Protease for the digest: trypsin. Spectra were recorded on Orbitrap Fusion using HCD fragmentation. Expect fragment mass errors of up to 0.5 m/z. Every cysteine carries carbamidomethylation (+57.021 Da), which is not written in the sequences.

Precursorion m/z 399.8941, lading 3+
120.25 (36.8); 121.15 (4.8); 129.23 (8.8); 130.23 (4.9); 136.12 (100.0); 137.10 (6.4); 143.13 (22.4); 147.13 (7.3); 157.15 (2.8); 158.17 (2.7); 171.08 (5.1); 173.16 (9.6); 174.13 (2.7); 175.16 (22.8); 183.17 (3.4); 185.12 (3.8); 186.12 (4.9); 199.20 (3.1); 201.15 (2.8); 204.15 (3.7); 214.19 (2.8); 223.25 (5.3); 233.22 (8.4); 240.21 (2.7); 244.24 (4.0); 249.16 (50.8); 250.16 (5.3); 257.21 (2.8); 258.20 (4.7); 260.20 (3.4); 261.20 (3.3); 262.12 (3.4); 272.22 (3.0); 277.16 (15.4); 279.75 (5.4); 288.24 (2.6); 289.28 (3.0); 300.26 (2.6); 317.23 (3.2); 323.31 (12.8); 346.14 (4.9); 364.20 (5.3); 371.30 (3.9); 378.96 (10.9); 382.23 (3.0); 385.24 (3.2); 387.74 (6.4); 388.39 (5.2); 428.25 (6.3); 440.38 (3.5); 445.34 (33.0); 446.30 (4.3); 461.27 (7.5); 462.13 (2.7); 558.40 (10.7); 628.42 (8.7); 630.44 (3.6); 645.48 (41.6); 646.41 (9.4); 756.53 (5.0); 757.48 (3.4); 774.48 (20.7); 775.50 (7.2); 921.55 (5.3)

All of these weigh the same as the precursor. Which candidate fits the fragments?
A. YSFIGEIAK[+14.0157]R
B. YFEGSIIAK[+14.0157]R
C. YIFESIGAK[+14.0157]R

C: YIFESIGAK[+14.0157]R.

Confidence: 0.90
Fragment ions: imm. Y 136.12; a2 249.16; y6 645.48; imm. F 120.25; y4 445.34; y1 175.16; y7 774.48; b2 277.16; y6^2+ 323.31; y7-H2O^2+ 378.96; y5 558.40; y6 iso1 646.41; y6-NH3 628.42; y8^2+ 461.27; y7 iso1 775.50; y7^2+ 387.74; y4-NH3 428.25; y5^2+ 279.75; y8 921.55; y3 388.39; y4 iso1 446.30; y3-NH3 371.30; y2 317.23; y1-H2O 157.15; y2-NH3 300.26